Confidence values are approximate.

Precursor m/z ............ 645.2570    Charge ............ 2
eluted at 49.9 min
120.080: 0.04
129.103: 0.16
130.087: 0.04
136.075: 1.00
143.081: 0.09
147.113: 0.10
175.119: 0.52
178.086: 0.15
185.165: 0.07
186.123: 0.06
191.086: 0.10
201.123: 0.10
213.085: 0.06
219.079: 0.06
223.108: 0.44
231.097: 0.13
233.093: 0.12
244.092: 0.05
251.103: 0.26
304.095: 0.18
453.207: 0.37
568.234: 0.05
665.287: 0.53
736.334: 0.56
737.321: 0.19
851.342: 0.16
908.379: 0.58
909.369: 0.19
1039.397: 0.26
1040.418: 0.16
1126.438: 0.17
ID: YSMGDAPDYDR - 0.99
Molecular formula: C54H76N14O21S
Error: -2.8 ppm
Intensity explained: 79%
Bonds covered: 9 of 10
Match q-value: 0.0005
Measured neutral mass: 1288.499 Da
Peak assignments:
- 136.075: immonium Y
- 175.119: y(1)
- 191.086: internal SM-CO
- 213.085: internal PD
- 219.079: internal SM
- 223.108: a(2)
- 233.093: b(2)-H2O
- 244.092: internal GDA
- 251.103: b(2)
- 304.095: internal MGD
- 453.207: y(3)
- 568.234: y(4)
- 665.287: y(5)
- 736.334: y(6)
- 851.342: y(7)
- 908.379: y(8)
- 1039.397: y(9)
- 1126.438: y(10)

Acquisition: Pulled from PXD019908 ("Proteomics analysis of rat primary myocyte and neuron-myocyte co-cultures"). Source organism: Rattus norvegicus. Recorded for this sample: material: neonatal cardiomyocyte and sympathetic neuron co-culture cells; treatment: co-culture with sympathetic stellate neurons. Digestion: trypsin. The measurements were made on Q Exactive.